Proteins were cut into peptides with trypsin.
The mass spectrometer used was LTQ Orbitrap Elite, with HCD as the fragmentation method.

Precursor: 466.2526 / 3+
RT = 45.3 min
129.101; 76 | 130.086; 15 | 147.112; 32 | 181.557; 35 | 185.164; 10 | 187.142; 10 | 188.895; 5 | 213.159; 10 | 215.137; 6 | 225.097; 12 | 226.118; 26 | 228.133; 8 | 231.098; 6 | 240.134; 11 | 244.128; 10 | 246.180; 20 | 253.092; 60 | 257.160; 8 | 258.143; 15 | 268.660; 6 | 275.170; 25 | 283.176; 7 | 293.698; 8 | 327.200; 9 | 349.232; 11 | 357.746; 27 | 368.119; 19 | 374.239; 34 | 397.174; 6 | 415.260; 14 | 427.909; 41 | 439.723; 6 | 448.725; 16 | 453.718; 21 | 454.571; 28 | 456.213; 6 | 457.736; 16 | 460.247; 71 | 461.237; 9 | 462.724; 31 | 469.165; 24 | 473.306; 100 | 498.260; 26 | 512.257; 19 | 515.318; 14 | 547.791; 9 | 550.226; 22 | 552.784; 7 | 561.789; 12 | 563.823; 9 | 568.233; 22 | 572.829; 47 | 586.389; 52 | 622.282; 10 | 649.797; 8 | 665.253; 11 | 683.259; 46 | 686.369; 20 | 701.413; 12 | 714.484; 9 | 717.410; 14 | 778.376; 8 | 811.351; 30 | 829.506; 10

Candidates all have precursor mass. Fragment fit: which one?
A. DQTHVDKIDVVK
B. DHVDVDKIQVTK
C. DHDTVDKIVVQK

C.

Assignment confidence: firm
Peak assignments:
129.101  y1-H2O
130.086  y1-NH3
147.112  y1
185.164  internal IV-CO
213.159  internal IV
225.097  a2
228.133  internal VQ
244.128  internal DK
253.092  b2
257.160  y2-H2O
258.143  y2-NH3
275.170  y2
293.698  y5^2
327.200  internal VVQ
349.232  y6-NH3^2
357.746  y6^2
368.119  b3
374.239  y3
397.174  b7-H2O^2
415.260  y7^2
427.909  y11^3
453.718  b8-H2O^2
460.247  prec-H2O^3
462.724  b8^2
469.165  b4
473.306  y4
512.257  b9^2
515.318  y9^2
550.226  b5-H2O
552.784  b10-H2O^2
561.789  b10^2
563.823  y10-H2O^2
568.233  b5
572.829  y10^2
586.389  y5
665.253  b6-H2O
683.259  b6
714.484  y6
811.351  b7
829.506  y7